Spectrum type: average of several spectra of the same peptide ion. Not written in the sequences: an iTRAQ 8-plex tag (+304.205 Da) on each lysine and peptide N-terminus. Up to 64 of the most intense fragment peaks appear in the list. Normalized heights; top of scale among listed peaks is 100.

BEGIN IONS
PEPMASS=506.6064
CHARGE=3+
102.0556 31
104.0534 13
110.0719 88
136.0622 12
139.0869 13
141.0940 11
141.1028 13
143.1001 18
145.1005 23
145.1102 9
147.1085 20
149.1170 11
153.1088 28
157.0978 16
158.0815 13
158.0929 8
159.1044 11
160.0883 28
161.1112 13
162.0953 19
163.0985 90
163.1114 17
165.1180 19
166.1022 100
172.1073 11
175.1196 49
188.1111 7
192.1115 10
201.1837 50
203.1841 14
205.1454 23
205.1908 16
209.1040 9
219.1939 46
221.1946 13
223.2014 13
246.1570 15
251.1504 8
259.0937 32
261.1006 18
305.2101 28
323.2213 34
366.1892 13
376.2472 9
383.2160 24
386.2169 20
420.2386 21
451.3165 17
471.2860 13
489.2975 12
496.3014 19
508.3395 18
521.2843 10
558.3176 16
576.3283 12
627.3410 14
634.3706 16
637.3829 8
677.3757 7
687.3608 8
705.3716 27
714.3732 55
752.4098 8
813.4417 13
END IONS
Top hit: PSSEVSMIHAR
Confidence: secure
Alternatives: none
Share of listed intensity explained: 34% | Protein: Osmotically-inducible putative lipoprotein OsmE (osmE, P0ADB1) | Position in protein: 55-65 | Species: Escherichia coli | Residues whose order the peaks leave open: P1-S2
Annotated peaks: 175.1196 y1 | 246.1570 y2 | 383.2160 y3 | 192.1115 y3++ | 496.3014 y4 | 627.3410 y5 | 714.3732 y6 | 813.4417 y7 | 489.2975 b2 | 576.3283 b3 | 705.3716 b4 | 158.0929 y1-NH3 | 366.1892 y3-NH3 | 471.2860 b2-H2O | 558.3176 b3-H2O | 687.3608 b4-H2O | 677.3757 a4 | 102.0556 E immonium | 104.0534 M immonium | 110.0719 H immonium | 305.2101 cleaved tag

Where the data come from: Biological source: Escherichia coli. For these spectra the fragmentation method was HCD.